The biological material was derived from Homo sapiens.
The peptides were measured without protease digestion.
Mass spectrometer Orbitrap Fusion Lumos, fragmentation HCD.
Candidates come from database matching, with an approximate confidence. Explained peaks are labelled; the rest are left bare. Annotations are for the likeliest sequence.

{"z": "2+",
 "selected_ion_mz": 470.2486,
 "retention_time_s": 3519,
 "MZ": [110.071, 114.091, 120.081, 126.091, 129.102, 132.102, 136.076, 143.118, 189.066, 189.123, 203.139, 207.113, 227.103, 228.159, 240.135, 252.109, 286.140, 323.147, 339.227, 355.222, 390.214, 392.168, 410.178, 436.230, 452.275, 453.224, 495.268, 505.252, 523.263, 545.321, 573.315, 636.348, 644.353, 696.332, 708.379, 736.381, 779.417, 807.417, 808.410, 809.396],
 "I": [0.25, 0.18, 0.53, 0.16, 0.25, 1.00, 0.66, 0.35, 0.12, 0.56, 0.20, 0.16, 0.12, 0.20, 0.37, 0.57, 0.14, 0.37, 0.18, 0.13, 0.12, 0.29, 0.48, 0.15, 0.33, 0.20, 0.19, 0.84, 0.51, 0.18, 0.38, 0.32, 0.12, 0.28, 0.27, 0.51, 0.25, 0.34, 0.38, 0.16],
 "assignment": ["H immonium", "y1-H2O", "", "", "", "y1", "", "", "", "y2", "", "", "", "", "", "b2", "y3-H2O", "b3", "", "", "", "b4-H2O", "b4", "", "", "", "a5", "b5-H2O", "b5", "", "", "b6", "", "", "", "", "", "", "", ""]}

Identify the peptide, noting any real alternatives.
NHASIIDGI
Chance of being right: 99%
Could also be: -

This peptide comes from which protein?
2-amino-3-ketobutyrate coenzyme A ligase, mitochondrial (GCAT, O75600), residues 158 to 166.

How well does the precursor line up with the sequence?
+0.5 ppm, based on a calculated m/z of 470.2483.